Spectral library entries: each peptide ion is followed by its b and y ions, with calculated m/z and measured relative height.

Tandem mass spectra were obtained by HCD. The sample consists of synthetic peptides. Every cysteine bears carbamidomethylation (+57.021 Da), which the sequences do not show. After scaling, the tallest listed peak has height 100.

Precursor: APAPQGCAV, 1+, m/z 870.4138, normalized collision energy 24
465.246 8 b5
522.267 6 b6
631.287 100 y6
682.298 16 b7
702.324 23 y7
753.335 21 b8
799.377 8 y8

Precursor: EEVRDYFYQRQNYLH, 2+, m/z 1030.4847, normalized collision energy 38
156.077 100 y1
259.092 27 b2
269.161 20 y2
358.161 2 b3
432.224 5 y3
514.262 12 b4
546.267 4 y4
629.289 25 b5
674.326 2 y5
693.826 7 b10(2+)
716.344 2 y10(2+)
757.855 2 b11(2+)
792.352 8 b6
814.876 6 b12(2+)
830.427 5 y6
896.408 6 b13(2+)
901.442 24 y13(2+)
939.421 23 b7
952.950 13 b14(2+)
958.485 4 y7
965.963 5 y14(2+)
1102.484 14 b8
1121.549 6 y8
1230.543 11 b9
1268.617 7 y9
1431.680 9 y10
1546.707 7 y11

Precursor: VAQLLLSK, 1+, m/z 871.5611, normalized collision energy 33
147.113 5 y1
171.113 7 b2
234.145 17 y2
299.171 100 b3
347.229 31 y3
412.255 84 b4
460.313 35 y4
525.340 60 b5
573.397 21 y5
638.424 16 b6
701.456 9 y6
725.456 3 b7
772.493 5 y7

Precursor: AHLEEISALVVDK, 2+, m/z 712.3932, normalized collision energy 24
147.113 9 y1
209.103 100 b2
262.140 16 y2
322.187 50 b3
361.208 17 y3
451.230 17 b4
460.277 10 y4
482.759 3 b9(2+)
532.293 4 b10(2+)
573.361 4 y5
580.273 17 b5
644.398 7 y6
676.875 31 y12(2+)
693.357 16 b6
731.430 21 y7
780.389 4 b7
844.514 16 y8
851.426 6 b8
964.510 13 b9
973.556 20 y9
1063.578 14 b10
1102.599 47 y10
1162.647 7 b11
1215.683 76 y11
1277.674 4 b12

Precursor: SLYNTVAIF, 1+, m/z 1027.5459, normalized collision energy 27
201.123 21 b2
279.170 9 y2
350.207 4 y3
364.187 26 b3
449.276 5 y4
478.230 39 b4
579.277 100 b5
664.366 11 y6
678.346 60 b6
749.383 93 b7
827.430 21 y7
862.467 40 b8

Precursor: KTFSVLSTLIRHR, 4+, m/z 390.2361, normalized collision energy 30
175.119 15 y1
291.185 2 y4(2+)
312.178 3 y2
347.727 4 y5(2+)
377.218 2 b3
398.251 14 y6(2+)
416.255 11 b11(3+)
441.767 100 y7(2+)
464.250 11 b4
498.309 56 y8(2+)
547.843 3 y9(2+)
563.319 17 b5

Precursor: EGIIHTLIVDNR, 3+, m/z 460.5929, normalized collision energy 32
175.119 8 y1
187.071 2 b2
252.132 3 y4(2+)
289.162 100 y2
404.189 48 y3
484.270 5 y8(2+)
503.257 76 y4
540.812 1 y9(2+)
616.341 34 y5
625.864 1 y11(2+)
651.346 2 b6
729.425 15 y6
764.430 1 b7
830.473 10 y7
967.532 2 y8

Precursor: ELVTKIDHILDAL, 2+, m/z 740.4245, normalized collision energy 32
132.102 10 y1
203.139 23 y2
243.134 100 b2
318.166 9 y3
342.202 25 b3
431.250 10 y4
443.250 8 b4
468.761 60 b8(2+)
519.303 2 y9(2+)
525.303 28 b9(2+)
544.334 3 y5
569.827 7 y10(2+)
571.345 3 b5
581.845 8 b10(2+)
619.361 11 y11(2+)
639.359 77 b11(2+)
674.877 18 b12(2+)
675.903 3 y12(2+)
681.393 10 y6
684.429 8 b6
796.420 6 y7
799.456 9 b7
909.504 11 y8
936.515 60 b8
1037.599 12 y9
1049.599 20 b9
1138.647 27 y10
1162.683 5 b10
1237.715 12 y11
1277.710 4 b11

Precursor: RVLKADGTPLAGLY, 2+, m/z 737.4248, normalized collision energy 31
182.081 55 y1
295.165 36 y2
352.187 6 y3
369.261 28 b3
421.248 14 b8(2+)
423.224 10 y4
469.775 18 b9(2+)
497.356 15 b4
526.317 41 b10(2+)
561.835 42 b11(2+)
568.393 8 b5
590.346 100 b12(2+)
646.888 62 b13(2+)
683.420 38 b6
740.441 13 b7
841.489 59 b8
938.542 3 b9
1051.626 28 b10
1105.589 3 y11
1122.663 27 b11
1179.684 44 b12
1292.769 5 b13

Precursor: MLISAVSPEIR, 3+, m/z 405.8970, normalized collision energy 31
175.119 71 y1
245.132 31 b2
257.653 21 y4(2+)
288.203 81 y2
417.246 32 y3
514.298 26 y4
601.330 39 y5
700.399 31 y6
771.436 50 y7
858.468 100 y8

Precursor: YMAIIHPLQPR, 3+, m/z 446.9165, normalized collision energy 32
175.119 5 y1
272.172 7 y2
295.111 7 b2
305.687 9 y5(2+)
366.148 3 b3
374.217 20 y6(2+)
400.230 4 y3
430.759 2 y7(2+)
487.301 3 y8(2+)
513.314 8 y4
522.819 10 y9(2+)
588.340 3 y10(2+)
610.367 100 y5
747.426 29 y6
860.510 11 y7